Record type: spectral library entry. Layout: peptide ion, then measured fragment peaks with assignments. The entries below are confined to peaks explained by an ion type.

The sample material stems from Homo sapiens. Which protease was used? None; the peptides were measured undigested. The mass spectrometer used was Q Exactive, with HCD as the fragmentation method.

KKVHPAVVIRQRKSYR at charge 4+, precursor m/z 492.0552
136.076   74 immonium Y
175.119   66 y1
209.139   92 int(VH-CO)
221.139   59 b6+++
233.092   38 int(SY-H2O)
235.118   40 int(HP)
237.134   326 int(VH)
240.170   42 b2-NH3
251.102   64 int(SY)
257.197   66 b2
356.266   44 b3
365.230   71 int(KVH)
460.029   66 y15++++
460.282   51 y15++++ iso1
487.551   48 p-H2O++++
487.798   480 p-NH3++++
488.048   424 p-NH3++++ iso1
537.318   656 y13+++
553.312   38 y4
570.341   602 y14+++
613.038   564 y15+++
644.383   79 b6-NH3
652.899   38 y10++
679.905   44 y11-NH3++
688.413   71 y11++
727.931   88 y12-H2O++
728.430   310 y12-NH3++
736.942   999 y12++
805.475   97 y13++
Reliability: 99%